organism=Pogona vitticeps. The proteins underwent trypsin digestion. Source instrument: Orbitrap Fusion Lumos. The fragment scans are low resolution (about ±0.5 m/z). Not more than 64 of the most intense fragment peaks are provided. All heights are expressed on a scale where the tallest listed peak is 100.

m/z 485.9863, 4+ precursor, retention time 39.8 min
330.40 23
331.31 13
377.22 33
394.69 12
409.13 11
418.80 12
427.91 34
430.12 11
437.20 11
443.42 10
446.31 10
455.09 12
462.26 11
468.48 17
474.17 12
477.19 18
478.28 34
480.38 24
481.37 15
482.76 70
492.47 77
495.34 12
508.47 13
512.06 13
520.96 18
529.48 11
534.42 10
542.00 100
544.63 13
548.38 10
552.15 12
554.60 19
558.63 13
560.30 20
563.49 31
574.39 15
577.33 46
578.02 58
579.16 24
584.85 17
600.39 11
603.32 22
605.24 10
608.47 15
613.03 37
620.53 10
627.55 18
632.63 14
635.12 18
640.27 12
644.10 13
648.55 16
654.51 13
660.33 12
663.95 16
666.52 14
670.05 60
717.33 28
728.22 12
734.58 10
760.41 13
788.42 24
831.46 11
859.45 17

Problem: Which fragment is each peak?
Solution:
y(3) +DRR	446.31
y(8)²⁺	492.47
y(9)²⁺ +V	542.00
y(10)²⁺ +A	577.33
y(11)²⁺ +A	613.03
y(13)²⁺ +GG	670.05
y(14)²⁺ +E	734.58
b(3) +GRY	377.22
b(5) +PE	603.32
b(6) +G	660.33
b(7) +G	717.33
b(8) +A	788.42
b(8)²⁺	394.69
b(9) +A	859.45
y(7)²⁺ or y(12)³⁺	427.91

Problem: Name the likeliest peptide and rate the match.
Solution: GRYPEGGAAVESSSFDRR (very high)